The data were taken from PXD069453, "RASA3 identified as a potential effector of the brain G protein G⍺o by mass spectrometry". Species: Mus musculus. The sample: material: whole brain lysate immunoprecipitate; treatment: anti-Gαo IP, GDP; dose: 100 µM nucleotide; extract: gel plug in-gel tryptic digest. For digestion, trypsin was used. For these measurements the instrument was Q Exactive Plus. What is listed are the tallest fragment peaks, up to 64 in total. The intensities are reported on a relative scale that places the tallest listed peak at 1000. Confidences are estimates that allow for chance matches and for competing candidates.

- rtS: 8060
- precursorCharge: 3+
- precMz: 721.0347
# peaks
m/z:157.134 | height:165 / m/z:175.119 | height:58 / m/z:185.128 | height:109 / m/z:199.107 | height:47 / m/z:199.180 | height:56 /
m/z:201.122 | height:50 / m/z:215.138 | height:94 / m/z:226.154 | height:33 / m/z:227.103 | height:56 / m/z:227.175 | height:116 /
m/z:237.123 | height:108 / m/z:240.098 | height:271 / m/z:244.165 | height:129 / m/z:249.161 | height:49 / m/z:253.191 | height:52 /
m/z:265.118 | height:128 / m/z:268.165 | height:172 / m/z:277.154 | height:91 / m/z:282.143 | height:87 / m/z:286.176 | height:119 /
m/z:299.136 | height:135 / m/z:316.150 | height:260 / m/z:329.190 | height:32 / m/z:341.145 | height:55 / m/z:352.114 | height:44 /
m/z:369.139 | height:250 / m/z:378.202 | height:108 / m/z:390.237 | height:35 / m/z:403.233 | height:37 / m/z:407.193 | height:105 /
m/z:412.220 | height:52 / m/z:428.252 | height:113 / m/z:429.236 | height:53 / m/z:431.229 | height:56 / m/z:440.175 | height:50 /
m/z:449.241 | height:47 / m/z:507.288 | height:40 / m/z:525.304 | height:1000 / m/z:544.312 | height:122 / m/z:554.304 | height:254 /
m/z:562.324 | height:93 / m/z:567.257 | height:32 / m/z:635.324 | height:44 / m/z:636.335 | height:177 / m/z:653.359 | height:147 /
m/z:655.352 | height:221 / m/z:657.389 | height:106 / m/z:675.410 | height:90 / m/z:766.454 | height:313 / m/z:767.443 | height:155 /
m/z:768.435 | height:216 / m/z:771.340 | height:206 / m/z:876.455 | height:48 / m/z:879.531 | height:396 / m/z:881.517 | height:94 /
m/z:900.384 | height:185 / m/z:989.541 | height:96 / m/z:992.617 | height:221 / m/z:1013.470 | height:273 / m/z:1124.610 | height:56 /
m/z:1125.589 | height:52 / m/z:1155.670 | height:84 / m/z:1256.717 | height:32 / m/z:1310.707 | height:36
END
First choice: (pyro)-QQEAPSNLSVNELLTPQGPR
Conf.: very high
Competing matches: none in contention
Theoretical neutral mass: 2160.0811 Da | Bond coverage: 11 of 19 | From protein: non-specific serine/threonine protein kinase (Araf, Q8CAD1) | Measured neutral mass: 2160.082 Da
Peaks accounted for: 175.119 -> y1; 240.098 -> b2; 329.190 -> y3; 341.145 -> a3; 352.114 -> b3-NH3; 369.139 -> b3; 440.175 -> b4; 554.304 -> y5; 655.352 -> y6; 768.435 -> y7; 881.517 -> y8; 1124.610 -> y10; 1310.707 -> y12